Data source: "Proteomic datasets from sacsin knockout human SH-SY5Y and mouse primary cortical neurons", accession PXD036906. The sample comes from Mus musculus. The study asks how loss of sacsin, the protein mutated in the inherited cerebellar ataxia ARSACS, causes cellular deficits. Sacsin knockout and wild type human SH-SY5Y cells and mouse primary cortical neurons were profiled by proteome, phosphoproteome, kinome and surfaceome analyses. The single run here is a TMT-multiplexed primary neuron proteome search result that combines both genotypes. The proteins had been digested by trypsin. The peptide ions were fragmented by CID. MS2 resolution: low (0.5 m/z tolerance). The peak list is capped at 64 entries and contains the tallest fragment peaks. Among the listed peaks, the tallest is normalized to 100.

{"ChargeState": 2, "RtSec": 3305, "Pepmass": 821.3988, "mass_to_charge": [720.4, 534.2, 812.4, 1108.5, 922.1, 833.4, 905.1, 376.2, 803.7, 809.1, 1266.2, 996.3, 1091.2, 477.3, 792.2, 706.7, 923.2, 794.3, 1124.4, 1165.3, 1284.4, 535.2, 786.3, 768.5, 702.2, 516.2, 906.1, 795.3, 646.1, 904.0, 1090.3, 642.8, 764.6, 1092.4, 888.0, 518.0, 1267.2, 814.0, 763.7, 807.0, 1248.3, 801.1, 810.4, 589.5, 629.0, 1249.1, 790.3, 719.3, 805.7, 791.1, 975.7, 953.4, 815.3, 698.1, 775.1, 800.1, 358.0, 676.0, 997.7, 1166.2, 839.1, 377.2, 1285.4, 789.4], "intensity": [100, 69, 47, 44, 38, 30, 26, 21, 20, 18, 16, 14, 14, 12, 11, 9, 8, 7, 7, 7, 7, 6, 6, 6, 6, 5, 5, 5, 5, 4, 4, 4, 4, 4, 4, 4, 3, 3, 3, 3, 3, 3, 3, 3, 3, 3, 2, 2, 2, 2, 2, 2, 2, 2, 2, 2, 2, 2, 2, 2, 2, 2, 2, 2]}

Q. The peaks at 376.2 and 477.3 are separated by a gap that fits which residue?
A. The interval measures 101.1 and matches threonine (T), residue mass 101.0.

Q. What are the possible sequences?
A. DNQC[Carbamidomethyl]QYIWGTK[TMT6plex], probability 99%

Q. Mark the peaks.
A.
376.2  y1
477.3  y2
534.2  y3
720.4  y4
833.4  y5
996.3  y6
1124.4  y7
1284.4  y8
642.8  y8^2
706.7  y9^2
518.0  b4
646.1  b5
809.1  b6
922.1  b7
1108.5  b8
1165.3  b9
1266.2  b10
516.2  y3-H2O
702.2  y4-H2O
629.0  b5-NH3
792.2  b6-NH3
905.1  b7-NH3
1090.3  b8-H2O
1091.2  b8-NH3
1248.3  b10-H2O
812.4  precursor-H2O^2
377.2  y1 isotope
535.2  y3 isotope
906.1  b7-NH3 isotope
923.2  b7 isotope
1092.4  b8-NH3 isotope
1166.2  b9 isotope
1249.1  b10-H2O isotope
1267.2  b10 isotope
1285.4  y8 isotope

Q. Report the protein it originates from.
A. Disintegrin and metalloproteinase domain-containing protein 23 (Adam23, Q9R1V7), residues 605 to 615.

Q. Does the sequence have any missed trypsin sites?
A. The peptide contains none.

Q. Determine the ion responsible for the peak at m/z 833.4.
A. The ion y5 accounts for m/z 833.4: the last 5 residues (IWGTK), charge 1+.

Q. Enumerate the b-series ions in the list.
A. b4, b5, b6, b7, b8, b9 and b10.